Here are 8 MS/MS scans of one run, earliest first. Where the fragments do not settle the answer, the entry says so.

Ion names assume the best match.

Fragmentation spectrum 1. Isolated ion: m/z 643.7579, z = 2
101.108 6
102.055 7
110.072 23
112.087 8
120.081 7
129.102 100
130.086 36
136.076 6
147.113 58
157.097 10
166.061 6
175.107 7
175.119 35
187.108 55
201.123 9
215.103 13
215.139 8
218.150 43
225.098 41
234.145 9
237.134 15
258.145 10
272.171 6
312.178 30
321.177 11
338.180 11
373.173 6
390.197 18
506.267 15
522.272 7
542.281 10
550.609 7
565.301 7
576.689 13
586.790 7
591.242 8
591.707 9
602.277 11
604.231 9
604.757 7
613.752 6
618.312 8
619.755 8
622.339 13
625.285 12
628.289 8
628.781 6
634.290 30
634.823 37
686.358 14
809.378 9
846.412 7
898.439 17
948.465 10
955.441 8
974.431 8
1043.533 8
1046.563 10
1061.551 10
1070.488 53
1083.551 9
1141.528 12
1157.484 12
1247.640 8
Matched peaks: nothing assigned
Peptide: unassigned
Seems to contain ions of: FEGRPVPDGDAK, charge 2, m/z 644.32; its peaks: y1 147.11, y2 218.15, y4 390.20, y6 602.28, b6 686.36, b8 898.44, b10 1070.49, b11 1141.53

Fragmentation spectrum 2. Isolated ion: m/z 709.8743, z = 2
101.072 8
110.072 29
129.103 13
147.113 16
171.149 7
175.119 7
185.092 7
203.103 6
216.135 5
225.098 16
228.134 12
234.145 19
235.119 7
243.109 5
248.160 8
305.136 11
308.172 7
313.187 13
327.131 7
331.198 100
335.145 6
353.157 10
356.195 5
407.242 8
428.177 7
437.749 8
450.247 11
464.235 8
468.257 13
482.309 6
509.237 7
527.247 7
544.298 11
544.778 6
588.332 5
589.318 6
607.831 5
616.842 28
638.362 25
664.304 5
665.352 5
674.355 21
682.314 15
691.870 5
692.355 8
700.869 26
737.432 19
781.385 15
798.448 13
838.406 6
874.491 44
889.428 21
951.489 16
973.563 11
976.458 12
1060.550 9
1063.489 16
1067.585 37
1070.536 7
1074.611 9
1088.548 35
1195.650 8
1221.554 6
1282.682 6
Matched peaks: nothing assigned
Peptide: no peptide assigned
Seems to contain ions of: HSQPATPTPLQSR, charge 2, m/z 710.38; its peaks: y1 175.12, b2 225.10, b3 353.16, y7 798.45, y10 1067.59, y11 1195.65, y12 1282.68

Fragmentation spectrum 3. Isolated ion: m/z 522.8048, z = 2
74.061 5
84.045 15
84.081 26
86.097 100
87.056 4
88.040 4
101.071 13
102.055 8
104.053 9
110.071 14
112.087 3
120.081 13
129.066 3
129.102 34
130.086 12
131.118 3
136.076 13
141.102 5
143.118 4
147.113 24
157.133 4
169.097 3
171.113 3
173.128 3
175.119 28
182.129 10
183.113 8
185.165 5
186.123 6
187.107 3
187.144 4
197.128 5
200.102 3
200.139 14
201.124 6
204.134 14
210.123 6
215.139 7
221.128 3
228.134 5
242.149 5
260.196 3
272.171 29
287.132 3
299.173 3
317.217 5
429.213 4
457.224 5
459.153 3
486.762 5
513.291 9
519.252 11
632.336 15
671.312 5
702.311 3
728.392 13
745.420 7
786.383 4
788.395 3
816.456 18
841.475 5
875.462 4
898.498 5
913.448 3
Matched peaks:
147.11 → y1 +K
204.13 → y2 +G
317.22 → y3 +L
728.39 → b6
841.48 → b7 +L
898.50 → b8 +G
129.10 → y1-H2O
130.09 → y1-NH3
186.12 → y2-H2O
187.11 → y2-NH3
84.05 → imm(E-H2O)
84.08 → imm(K-NH3)
86.10 → imm(L/I)
102.06 → imm(E)
112.09 → imm(R-NH3)
Peptide: REILSELGK
Confidence: 0.45
Runners-up: other (0.55)

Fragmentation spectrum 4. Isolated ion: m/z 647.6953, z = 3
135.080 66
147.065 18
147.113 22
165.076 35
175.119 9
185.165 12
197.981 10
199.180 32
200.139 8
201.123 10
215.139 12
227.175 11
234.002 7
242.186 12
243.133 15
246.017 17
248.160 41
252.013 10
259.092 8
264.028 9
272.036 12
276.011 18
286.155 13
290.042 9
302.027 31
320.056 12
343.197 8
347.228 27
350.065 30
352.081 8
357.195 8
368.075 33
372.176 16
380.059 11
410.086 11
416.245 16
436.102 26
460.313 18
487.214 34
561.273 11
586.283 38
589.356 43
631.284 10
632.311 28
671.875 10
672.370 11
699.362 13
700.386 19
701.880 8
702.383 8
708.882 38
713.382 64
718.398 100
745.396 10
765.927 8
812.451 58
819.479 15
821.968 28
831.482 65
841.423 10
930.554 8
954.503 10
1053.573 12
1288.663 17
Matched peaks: nothing assigned
Peptide: none found

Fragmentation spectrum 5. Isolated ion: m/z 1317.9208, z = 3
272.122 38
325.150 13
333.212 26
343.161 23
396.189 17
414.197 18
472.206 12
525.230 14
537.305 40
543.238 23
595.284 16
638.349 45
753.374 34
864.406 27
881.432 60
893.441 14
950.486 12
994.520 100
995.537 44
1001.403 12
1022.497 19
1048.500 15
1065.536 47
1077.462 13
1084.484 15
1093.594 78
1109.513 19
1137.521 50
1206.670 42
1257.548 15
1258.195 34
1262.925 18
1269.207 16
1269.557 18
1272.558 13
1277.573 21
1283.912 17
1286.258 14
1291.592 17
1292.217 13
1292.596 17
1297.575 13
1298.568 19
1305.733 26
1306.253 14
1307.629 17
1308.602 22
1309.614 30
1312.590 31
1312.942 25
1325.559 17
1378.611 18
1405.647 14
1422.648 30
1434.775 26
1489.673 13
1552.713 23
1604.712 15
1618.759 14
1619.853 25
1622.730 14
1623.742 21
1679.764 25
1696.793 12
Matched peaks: nothing assigned
Peptide: no confident match

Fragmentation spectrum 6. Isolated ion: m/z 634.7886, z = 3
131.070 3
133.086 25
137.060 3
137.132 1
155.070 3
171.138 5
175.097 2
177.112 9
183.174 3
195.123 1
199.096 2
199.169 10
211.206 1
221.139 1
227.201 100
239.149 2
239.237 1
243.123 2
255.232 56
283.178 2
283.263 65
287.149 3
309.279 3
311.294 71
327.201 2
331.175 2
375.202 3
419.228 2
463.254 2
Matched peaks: nothing assigned
Peptide: none found

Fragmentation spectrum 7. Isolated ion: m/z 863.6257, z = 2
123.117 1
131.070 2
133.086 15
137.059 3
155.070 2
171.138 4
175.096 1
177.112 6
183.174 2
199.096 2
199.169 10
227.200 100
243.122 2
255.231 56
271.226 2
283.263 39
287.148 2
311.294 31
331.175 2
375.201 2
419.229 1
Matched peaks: nothing assigned
Peptide: none found

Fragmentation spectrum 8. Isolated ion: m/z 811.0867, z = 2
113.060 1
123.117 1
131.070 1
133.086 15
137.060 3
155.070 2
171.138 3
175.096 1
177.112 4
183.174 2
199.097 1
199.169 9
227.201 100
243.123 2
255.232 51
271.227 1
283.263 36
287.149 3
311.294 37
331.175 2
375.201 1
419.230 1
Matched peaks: nothing assigned
Peptide: no confident match

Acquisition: Species in the dataset: Homo sapiens and Mus musculus. Protein digestion was performed with trypsin. Instrument: Q Exactive.